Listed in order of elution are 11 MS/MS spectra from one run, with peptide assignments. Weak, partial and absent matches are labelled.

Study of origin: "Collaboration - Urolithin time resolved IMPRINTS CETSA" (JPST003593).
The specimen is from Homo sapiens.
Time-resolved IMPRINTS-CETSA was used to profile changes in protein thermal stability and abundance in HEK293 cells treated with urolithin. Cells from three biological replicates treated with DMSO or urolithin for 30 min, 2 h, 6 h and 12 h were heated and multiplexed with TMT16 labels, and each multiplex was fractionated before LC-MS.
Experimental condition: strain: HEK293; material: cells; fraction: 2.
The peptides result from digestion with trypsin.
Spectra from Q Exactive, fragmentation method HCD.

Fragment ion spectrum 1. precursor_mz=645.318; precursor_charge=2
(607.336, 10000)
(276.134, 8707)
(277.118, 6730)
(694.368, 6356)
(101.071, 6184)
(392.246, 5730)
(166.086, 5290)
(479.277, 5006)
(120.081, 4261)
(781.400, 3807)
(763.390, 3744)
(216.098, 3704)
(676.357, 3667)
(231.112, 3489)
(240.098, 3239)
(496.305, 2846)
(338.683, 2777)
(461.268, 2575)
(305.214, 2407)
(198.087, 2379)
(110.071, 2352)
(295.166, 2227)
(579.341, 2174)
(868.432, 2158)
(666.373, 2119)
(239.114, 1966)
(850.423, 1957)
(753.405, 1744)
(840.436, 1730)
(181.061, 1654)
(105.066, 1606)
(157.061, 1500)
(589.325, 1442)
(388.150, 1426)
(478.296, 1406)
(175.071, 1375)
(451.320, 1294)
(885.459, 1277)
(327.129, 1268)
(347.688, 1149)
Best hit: [TMTpro]-SSQSSSQQF
Certainty: almost certain
Explained peaks: 166.086 = y1 +F | 392.246 = b1 +[TMTpro]-S | 479.277 = b2 +S | 607.336 = b3 +Q | 694.368 = b4 +S | 781.400 = b5 +S | 868.432 = b6 +S | 276.134 = y2-18 | 277.118 = y2-17 | 461.268 = b2-18 | 589.325 = b3-18 | 676.357 = b4-18 | 763.390 = b5-18 | 850.423 = b6-18 | 579.341 = a3 | 666.373 = a4 | 753.405 = a5 | 840.436 = a6 | 157.061 = internal SS-18 | 175.071 = internal SS | 198.087 = internal SQ-18 | 216.098 = internal SQ | 101.071 = Q immonium | 120.081 = F immonium | 305.214 = cleaved tag

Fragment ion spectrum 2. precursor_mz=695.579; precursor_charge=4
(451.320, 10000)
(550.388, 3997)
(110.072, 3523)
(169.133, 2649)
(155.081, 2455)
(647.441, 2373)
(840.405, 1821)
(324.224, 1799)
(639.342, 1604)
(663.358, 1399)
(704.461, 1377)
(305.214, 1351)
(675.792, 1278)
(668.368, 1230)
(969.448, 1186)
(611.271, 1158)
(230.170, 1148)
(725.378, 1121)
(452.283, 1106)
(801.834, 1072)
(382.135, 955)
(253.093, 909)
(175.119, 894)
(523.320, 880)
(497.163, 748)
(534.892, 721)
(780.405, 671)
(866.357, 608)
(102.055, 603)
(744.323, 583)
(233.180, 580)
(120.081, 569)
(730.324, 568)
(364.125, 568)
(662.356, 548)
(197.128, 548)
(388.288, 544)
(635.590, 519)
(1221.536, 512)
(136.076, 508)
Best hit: [TMTpro]-FASDDEHDEHDEN[Deamidated]GATGPVK[TMTpro]
Certainty: highly likely
Explained peaks: 451.320 = y1 +K[TMTpro] | 550.388 = y2 +V | 647.441 = y3 +P | 324.224 = y3^2 | 704.461 = y4 +G | 452.283 = b1 +[TMTpro]-F | 523.320 = b2 +A | 725.378 = b4 +SD | 840.405 = b5 +D | 969.448 = b6 +E | 1221.536 = b8 +HD | 611.271 = b8^2 | 675.792 = b9^2 +E | 744.323 = b10^2 +H | 801.834 = b11^2 +D | 534.892 = b11^3 | 866.357 = b12^2 +E | 155.081 = internal GP | 169.133 = internal PV-28 | 197.128 = internal PV | 253.093 = internal HD | 364.125 = internal DEH-18 | 382.135 = internal DEH | 497.163 = internal DDEH | 102.055 = E immonium | 110.072 = H immonium | 120.081 = F immonium | 305.214 = cleaved tag

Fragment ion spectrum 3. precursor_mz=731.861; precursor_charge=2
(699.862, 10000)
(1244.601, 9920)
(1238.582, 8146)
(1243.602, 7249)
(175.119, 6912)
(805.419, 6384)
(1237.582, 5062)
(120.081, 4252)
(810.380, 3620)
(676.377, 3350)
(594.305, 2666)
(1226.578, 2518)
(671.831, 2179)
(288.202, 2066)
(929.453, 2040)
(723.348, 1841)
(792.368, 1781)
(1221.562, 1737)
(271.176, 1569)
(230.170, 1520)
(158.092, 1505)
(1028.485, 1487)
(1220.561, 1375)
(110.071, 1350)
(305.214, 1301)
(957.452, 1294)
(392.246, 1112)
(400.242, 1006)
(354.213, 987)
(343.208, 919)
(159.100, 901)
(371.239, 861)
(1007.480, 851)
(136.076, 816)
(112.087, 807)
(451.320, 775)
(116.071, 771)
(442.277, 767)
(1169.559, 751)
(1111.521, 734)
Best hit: [TMTpro]-SSDESFAM[Oxidation]IR
Certainty: almost certain
Explained peaks: 175.119 = y1 +R | 288.202 = y2 +I | 392.246 = b1 +[TMTpro]-S | 594.305 = b3 +SD | 723.348 = b4 +E | 810.380 = b5 +S | 957.452 = b6 +F | 1028.485 = b7 +A | 158.092 = y1-17 | 271.176 = y2-17 | 371.239 = y3-64 | 442.277 = y4-64 | 676.377 = y6-64 | 805.419 = y7-64 | 1007.480 = y9-64 | 792.368 = b5-18 | 1111.521 = b8-64 | 929.453 = a6 | 699.862 = precursor-64^2 | 112.087 = R-17 immonium | 120.081 = F immonium | 305.214 = cleaved tag

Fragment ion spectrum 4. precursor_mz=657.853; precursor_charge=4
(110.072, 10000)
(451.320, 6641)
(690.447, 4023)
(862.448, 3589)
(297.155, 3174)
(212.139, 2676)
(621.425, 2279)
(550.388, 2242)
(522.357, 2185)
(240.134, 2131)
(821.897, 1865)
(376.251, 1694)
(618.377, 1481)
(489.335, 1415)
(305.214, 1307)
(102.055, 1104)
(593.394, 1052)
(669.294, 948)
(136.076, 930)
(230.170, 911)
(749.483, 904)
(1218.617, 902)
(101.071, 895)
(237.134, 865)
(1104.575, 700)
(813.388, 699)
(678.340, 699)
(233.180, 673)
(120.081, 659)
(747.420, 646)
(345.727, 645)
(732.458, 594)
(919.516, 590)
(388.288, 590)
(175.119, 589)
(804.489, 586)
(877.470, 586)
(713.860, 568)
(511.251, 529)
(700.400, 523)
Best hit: [TMTpro]-ALEEDIENHATDVHQAVK[TMTpro] via the M+1 peak
Certainty: almost certain
Explained peaks: 451.320 = y1 +K[TMTpro] | 550.388 = y2 +V | 621.425 = y3 +A | 749.483 = y4 +Q | 376.251 = b1 +[TMTpro]-A | 489.335 = b2 +L | 618.377 = b3 +E | 747.420 = b4 +E | 862.448 = b5 +D | 1104.575 = b7 +IE | 1218.617 = b8 +N | 678.340 = b9^2 +H | 713.860 = b10^2 +A | 821.897 = b12^2 +TD | 732.458 = y4-17 | 813.388 = b12-17^2 | 237.134 = internal VH | 101.071 = Q immonium | 102.055 = E immonium | 110.072 = H immonium | 305.214 = cleaved tag

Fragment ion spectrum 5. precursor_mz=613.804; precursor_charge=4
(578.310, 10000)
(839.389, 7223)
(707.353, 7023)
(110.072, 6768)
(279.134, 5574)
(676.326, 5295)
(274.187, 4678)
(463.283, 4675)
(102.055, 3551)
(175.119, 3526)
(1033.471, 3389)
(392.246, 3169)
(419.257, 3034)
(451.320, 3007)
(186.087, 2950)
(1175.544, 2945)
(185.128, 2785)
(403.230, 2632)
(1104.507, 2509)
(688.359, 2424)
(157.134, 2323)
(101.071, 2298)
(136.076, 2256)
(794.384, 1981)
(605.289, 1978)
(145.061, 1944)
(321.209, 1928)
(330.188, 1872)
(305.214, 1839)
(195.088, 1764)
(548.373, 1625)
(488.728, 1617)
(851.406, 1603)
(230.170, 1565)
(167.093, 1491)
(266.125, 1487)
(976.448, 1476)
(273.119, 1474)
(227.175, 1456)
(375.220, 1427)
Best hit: [TMTpro]-SADESGQ[Deamidated]ALLAAGHYASDEVR
Certainty: more likely than not
Other possibilities: [TMTpro]-SADESGQALLAAGHYASDEVR via the M+1 peak [less likely]
Explained peaks, taking the likeliest candidate: 175.119 = y1 +R | 274.187 = y2 +V | 403.230 = y3 +E | 605.289 = y5 +SD | 676.326 = y6 +A | 839.389 = y7 +Y | 976.448 = y8 +H | 488.728 = y8^2 | 1033.471 = y9 +G | 1104.507 = y10 +A | 1175.544 = y11 +A | 392.246 = b1 +[TMTpro]-S | 463.283 = b2 +A | 578.310 = b3 +D | 707.353 = b4 +E | 794.384 = b5 +S | 851.406 = b6 +G | 145.061 = internal SG | 157.134 = internal AL-28 | 167.093 = internal GH-28 | 185.128 = internal AL | 195.088 = internal GH | 227.175 = internal LL | 266.125 = internal AGH | 102.055 = E immonium | 110.072 = H immonium | 136.076 = Y immonium | 305.214 = cleaved tag

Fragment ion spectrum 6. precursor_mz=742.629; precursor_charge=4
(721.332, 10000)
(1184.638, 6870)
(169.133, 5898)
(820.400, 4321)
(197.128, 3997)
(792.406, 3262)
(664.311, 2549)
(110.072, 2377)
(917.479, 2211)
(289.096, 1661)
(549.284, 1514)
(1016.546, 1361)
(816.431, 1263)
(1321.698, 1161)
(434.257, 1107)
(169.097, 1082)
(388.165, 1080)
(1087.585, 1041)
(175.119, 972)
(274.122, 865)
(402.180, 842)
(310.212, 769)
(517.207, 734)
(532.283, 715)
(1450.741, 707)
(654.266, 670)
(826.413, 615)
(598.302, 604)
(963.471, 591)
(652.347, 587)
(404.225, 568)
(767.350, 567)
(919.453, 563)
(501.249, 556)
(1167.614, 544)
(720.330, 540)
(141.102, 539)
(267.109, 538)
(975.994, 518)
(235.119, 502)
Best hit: [TMTpro]-EDDGVPVIC[Carbamidomethyl]QVEHPAVTGNLQTQR via the M+1 peak
Certainty: almost certain
Explained peaks: 175.119 = y1 +R | 404.225 = y3 +TQ | 532.283 = y4 +Q | 816.431 = y7 +GNL | 917.479 = y8 +T | 1016.546 = y9 +V | 1087.585 = y10 +A | 1184.638 = y11 +P | 1321.698 = y12 +H | 1450.741 = y13 +E | 919.453 = y16^2 +C[Carbamidomethyl]QV | 434.257 = b1 +[TMTpro]-E | 549.284 = b2 +D | 664.311 = b3 +D | 721.332 = b4 +G | 820.400 = b5 +V | 1167.614 = y11-17 | 652.347 = y12-18^2 | 792.406 = a5 | 141.102 = internal PA-28 | 169.097 = internal PA | 169.133 = internal VP-28 | 197.128 = internal VP | 235.119 = internal HP | 267.109 = internal EH | 274.122 = internal IC[Carbamidomethyl] | 289.096 = internal C[Carbamidomethyl]Q | 310.212 = internal PVI | 388.165 = internal C[Carbamidomethyl]QV | 402.180 = internal IC[Carbamidomethyl]Q | 501.249 = internal VIC[Carbamidomethyl]Q | 517.207 = internal C[Carbamidomethyl]QVE | 598.302 = internal PVIC[Carbamidomethyl]Q | 110.072 = H immonium

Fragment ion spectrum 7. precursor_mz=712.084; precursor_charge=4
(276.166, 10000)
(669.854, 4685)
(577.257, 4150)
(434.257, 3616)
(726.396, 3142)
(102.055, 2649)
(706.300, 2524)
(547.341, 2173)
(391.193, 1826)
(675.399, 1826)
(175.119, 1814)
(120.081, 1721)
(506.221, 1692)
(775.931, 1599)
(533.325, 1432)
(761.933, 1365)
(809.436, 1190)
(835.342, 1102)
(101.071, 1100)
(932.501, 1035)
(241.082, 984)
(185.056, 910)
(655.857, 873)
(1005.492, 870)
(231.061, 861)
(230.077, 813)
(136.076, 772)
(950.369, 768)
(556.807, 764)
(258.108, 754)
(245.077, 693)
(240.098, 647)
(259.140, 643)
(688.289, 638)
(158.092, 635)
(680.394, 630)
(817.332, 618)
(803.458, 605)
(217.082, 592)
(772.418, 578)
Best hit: [TMTpro]-EVFEFRPELVNDDDEEADDTR via the M+1 peak
Certainty: almost certain
Explained peaks: 175.119 = y1 +R | 276.166 = y2 +T | 391.193 = y3 +D | 506.221 = y4 +D | 577.257 = y5 +A | 706.300 = y6 +E | 835.342 = y7 +E | 950.369 = y8 +D | 434.257 = b1 +[TMTpro]-E | 533.325 = b2 +V | 680.394 = b3 +F | 809.436 = b4 +E | 556.807 = b6^2 +FR | 669.854 = b8^2 +PE | 726.396 = b9^2 +L | 775.931 = b10^2 +V | 1005.492 = b14^2 | 158.092 = y1-17 | 259.140 = y2-17 | 688.289 = y6-18 | 817.332 = y7-18 | 217.082 = internal DT | 230.077 = internal ND | 231.061 = internal DD | 245.077 = internal DE | 102.055 = E immonium | 120.081 = F immonium

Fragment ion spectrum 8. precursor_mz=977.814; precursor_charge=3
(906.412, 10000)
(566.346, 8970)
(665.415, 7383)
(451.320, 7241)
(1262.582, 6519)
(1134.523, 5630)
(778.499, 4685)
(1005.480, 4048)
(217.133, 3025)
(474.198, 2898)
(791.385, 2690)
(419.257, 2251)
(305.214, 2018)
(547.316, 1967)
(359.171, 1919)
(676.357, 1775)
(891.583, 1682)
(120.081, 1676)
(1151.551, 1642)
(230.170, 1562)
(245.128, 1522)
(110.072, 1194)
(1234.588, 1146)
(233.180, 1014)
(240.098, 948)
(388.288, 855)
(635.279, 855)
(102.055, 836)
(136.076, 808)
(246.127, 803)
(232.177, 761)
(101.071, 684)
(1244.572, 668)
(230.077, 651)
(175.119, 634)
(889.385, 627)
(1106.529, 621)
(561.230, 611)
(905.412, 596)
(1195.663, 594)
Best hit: [TMTpro]-NQEDDVEQPFNDSGC[Carbamidomethyl]LLVDK[TMTpro] via the M+1 peak
Certainty: highly likely
Explained peaks: 451.320 = y1 +K[TMTpro] | 566.346 = y2 +D | 665.415 = y3 +V | 778.499 = y4 +L | 891.583 = y5 +L | 1195.663 = y8 +SGC[Carbamidomethyl] | 419.257 = b1 +[TMTpro]-N | 547.316 = b2 +Q | 676.357 = b3 +E | 791.385 = b4 +D | 906.412 = b5 +D | 1005.480 = b6 +V | 1134.523 = b7 +E | 1262.582 = b8 +Q | 889.385 = b5-17 | 1244.572 = b8-18 | 1106.529 = a7 | 1234.588 = a8 | 217.133 = internal PF-28 | 230.077 = internal ND | 245.128 = internal PF | 359.171 = internal PFN | 474.198 = internal PFND | 561.230 = internal PFNDS | 101.071 = Q immonium | 102.055 = E immonium | 120.081 = F immonium | 305.214 = cleaved tag

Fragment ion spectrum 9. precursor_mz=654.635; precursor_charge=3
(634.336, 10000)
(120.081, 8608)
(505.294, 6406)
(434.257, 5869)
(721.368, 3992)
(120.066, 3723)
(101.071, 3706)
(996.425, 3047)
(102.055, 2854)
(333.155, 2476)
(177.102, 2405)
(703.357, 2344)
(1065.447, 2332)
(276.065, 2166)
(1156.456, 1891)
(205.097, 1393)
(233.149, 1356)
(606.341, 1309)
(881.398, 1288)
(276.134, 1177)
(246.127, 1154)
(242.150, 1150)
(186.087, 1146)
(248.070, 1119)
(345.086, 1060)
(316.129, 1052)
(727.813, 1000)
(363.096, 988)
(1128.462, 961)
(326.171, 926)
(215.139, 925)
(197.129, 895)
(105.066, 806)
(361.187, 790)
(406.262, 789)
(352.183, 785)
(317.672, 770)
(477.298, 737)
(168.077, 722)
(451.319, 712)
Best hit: [TMTpro]-EAESC[Carbamidomethyl]DC[Carbamidomethyl]LQGFQLT
Certainty: almost certain
Explained peaks: 120.066 = y1 +T | 233.149 = y2 +L | 434.257 = b1 +[TMTpro]-E | 505.294 = b2 +A | 634.336 = b3 +E | 721.368 = b4 +S | 881.398 = b5 +C[Carbamidomethyl] | 996.425 = b6 +D | 1156.456 = b7 +C[Carbamidomethyl] | 102.055 = y1-18 | 215.139 = y2-18 | 703.357 = b4-18 | 406.262 = a1 | 477.298 = a2 | 606.341 = a3 | 1128.462 = a7 | 177.102 = internal GF-28 | 186.087 = internal QG | 205.097 = internal GF | 242.150 = internal LQ | 248.070 = internal SC[Carbamidomethyl] | 276.065 = internal C[Carbamidomethyl]D | 276.134 = internal FQ | 333.155 = internal QGF | 345.086 = internal SC[Carbamidomethyl]D-18 | 363.096 = internal SC[Carbamidomethyl]D | 101.071 = Q immonium | 120.081 = F immonium

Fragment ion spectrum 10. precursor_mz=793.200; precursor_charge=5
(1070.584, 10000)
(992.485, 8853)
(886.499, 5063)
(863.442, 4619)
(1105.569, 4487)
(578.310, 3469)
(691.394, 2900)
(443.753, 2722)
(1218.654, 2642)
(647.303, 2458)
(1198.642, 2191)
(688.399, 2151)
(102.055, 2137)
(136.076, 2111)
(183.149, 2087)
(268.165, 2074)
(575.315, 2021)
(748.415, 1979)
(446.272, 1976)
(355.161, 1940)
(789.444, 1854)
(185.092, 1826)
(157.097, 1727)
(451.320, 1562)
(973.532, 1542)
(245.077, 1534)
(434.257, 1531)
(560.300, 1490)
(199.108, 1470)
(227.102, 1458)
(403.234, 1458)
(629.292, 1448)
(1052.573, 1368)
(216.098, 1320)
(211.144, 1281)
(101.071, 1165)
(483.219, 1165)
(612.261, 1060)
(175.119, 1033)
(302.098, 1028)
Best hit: [TMTpro]-EGSLGDELLPLGYSEPEQQEGASAGAPSPTLELASR via the M+2 peak
Certainty: highly likely
Explained peaks: 175.119 = y1 +R | 446.272 = y4 +LAS | 575.315 = y5 +E | 688.399 = y6 +L | 789.444 = y7 +T | 886.499 = y8 +P | 443.753 = y8^2 | 973.532 = y9 +S | 1070.584 = y10 +P | 1198.642 = y12 +GA | 434.257 = b1 +[TMTpro]-E | 578.310 = b3 +GS | 691.394 = b4 +L | 748.415 = b5 +G | 863.442 = b6 +D | 992.485 = b7 +E | 1105.569 = b8 +L | 1218.654 = b9 +L | 1052.573 = y10-18 | 560.300 = b3-18 | 157.097 = internal PS-28 | 183.149 = internal LP-28 | 185.092 = internal PS | 199.108 = internal PT | 211.144 = internal LP | 216.098 = internal GAS | 227.102 = internal EP | 245.077 = internal DE | 268.165 = internal PLG | 302.098 = internal GDE | 355.161 = internal PEQ | 483.219 = internal PEQQ | 612.261 = internal PEQQE | 647.303 = internal PLGYSE | 101.071 = Q immonium | 102.055 = E immonium | 136.076 = Y immonium

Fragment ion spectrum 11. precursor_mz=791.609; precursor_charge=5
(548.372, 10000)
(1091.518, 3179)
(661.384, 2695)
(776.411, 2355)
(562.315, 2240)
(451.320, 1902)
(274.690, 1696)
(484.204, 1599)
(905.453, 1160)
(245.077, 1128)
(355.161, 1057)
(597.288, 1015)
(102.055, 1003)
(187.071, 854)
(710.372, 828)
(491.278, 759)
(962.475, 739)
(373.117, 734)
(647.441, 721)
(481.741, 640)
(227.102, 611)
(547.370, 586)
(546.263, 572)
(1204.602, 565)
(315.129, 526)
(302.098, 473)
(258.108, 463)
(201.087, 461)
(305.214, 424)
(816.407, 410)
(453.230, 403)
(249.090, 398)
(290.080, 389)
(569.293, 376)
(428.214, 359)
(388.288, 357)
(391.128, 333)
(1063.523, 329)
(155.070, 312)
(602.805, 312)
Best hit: [TMTpro]-GEAVDEGEIAENLPEQEILIQSVC[Carbamidomethyl]ETM[Oxidation]VPK[TMTpro] via the M+2 peak
Certainty: highly likely
Explained peaks: 451.320 = y1 +K[TMTpro] | 548.372 = y2 +P | 274.690 = y2^2 | 647.441 = y3 +V | 491.278 = b2 +[TMTpro]-GE | 562.315 = b3 +A | 661.384 = b4 +V | 776.411 = b5 +D | 905.453 = b6 +E | 962.475 = b7 +G | 1091.518 = b8 +E | 1204.602 = b9 +I | 1063.523 = a8 | 187.071 = internal EG | 201.087 = internal EA | 227.102 = internal PE | 245.077 = internal DE | 249.090 = internal TM[Oxidation] | 258.108 = internal EQ | 290.080 = internal C[Carbamidomethyl]E | 302.098 = internal DEG | 315.129 = internal AEN | 355.161 = internal PEQ | 373.117 = internal C[Carbamidomethyl]ET-18 | 391.128 = internal C[Carbamidomethyl]ET | 428.214 = internal IAEN | 484.204 = internal PEQE | 597.288 = internal PEQEI | 710.372 = internal PEQEIL | 102.055 = E immonium | 305.214 = cleaved tag